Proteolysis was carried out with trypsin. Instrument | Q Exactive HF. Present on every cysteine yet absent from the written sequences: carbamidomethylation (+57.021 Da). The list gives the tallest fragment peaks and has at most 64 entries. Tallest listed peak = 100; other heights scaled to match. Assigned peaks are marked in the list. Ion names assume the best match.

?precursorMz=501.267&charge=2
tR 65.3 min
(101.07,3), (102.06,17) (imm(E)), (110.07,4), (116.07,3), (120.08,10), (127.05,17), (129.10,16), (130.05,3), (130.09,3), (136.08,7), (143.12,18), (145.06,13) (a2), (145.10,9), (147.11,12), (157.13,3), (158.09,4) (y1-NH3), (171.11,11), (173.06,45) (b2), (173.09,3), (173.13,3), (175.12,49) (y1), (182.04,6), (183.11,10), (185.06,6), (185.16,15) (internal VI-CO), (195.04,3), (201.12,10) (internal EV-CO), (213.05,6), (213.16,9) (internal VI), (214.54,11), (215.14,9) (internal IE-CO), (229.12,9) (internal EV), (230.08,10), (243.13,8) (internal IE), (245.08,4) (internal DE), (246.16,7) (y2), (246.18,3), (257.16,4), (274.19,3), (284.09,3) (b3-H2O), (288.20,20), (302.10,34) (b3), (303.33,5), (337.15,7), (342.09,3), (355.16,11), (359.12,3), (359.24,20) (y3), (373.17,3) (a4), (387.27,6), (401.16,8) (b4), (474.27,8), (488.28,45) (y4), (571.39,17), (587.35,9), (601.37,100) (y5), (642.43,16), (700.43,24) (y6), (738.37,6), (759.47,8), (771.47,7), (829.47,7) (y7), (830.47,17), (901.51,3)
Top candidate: GDEVIELAR, probability 0.99
Calculated mass: 1000.5189 Da
Intensity explained: 57%
Bonds covered: 7 of 8
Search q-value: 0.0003
Neutral mass: 1000.519 Da
Order not fixed by the main ion series: G1-D2